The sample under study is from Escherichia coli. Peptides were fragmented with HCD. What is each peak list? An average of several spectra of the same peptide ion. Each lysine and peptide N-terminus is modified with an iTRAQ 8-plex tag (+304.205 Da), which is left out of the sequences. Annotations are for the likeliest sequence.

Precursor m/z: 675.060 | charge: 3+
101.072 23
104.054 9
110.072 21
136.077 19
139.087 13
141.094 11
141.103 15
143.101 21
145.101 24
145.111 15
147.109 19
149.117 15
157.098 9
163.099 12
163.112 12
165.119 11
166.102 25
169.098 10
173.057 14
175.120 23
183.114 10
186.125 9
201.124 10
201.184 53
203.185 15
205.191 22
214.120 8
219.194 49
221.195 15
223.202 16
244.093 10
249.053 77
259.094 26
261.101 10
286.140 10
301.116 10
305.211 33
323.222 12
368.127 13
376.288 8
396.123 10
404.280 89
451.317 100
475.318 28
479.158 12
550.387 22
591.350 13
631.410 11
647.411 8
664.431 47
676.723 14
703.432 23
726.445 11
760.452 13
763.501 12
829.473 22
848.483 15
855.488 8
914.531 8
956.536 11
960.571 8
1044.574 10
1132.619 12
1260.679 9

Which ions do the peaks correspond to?
451.317: y1+
404.280: b1+
664.431: y3+
305.211: tag ion
475.318: b2+
101.072: imm Q
703.432: b4+
829.473: b6-H2O+
550.387: y2+
760.452: b5+
763.501: y4+
1132.619: b9+
286.140: int. N(+0.98)LG
301.116: int. GDQ
1260.679: b10+
647.411: y3-NH3+
376.288: a1+
960.571: b7+

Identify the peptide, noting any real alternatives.
  VAN(+0.98)LGSLGDQVNVK	high, 99%

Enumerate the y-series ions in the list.
y1, y2, y3 and y4.

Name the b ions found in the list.
b1, b2, b4, b5, b7, b9 and b10.